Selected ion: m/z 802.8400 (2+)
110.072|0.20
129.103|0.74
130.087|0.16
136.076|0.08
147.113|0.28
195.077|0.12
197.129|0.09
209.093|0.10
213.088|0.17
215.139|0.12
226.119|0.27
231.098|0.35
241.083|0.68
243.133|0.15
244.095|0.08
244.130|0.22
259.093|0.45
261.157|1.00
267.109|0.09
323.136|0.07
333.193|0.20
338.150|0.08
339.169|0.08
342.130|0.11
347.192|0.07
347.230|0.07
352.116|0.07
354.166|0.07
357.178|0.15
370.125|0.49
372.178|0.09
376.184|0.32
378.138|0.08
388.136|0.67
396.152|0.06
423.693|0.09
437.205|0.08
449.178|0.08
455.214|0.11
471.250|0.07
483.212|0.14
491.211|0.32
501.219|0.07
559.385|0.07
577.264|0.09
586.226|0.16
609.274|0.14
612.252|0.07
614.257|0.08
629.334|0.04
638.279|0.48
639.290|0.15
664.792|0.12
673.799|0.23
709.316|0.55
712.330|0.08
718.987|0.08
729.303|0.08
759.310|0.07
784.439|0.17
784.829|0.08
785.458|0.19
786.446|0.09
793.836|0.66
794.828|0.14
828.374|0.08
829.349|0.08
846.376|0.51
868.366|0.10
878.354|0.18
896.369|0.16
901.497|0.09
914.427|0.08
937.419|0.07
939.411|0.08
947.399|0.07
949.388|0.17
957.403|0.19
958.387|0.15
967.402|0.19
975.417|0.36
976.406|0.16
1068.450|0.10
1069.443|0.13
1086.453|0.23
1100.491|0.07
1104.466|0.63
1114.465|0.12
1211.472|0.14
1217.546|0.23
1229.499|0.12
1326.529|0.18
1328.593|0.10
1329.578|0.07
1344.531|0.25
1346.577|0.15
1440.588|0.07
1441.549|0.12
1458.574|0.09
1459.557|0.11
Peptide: EEEIEEHAFDDNK (99%)
Calculated mass: 1603.6638 Da; Cleavages seen: 11 of 12; Protein match: Transmembrane and coiled-coil domain-containing protein 3 (TMCO3, Q6UWJ1); Species: Homo sapiens; Stretches of unproven order: none
Peak identities:
147.113 y1
261.157 y2
376.184 y3
491.211 y4
638.279 y5
709.316 y6
846.376 y7
423.693 y7^2+
975.417 y8
1104.466 y9
1217.546 y10
609.274 y10^2+
1346.577 y11
673.799 y11^2+
259.093 b2
388.136 b3
501.219 b4
759.310 b6
896.369 b7
967.402 b8
1114.465 b9
1229.499 b10
1344.531 b11
1458.574 b12
129.103 y1-18
130.087 y1-17
244.130 y2-17
829.349 y7-17
957.403 y8-18
958.387 y8-17
1086.453 y9-18
664.792 y11-18^2+
241.083 b2-18
370.125 b3-18
483.212 b4-18
612.252 b5-18
878.354 b7-18
949.388 b8-18
1441.549 b12-17
231.098 a2
868.366 a7
939.411 a8
793.836 prec-18^2+
215.139 internal EI-28
243.133 internal EI
267.109 internal EH
338.150 internal EHA
354.166 internal EEI-18
372.178 internal EEI
396.152 internal EEH
110.072 Imm-H

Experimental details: Species of origin: Homo sapiens. Fragmentation | HCD.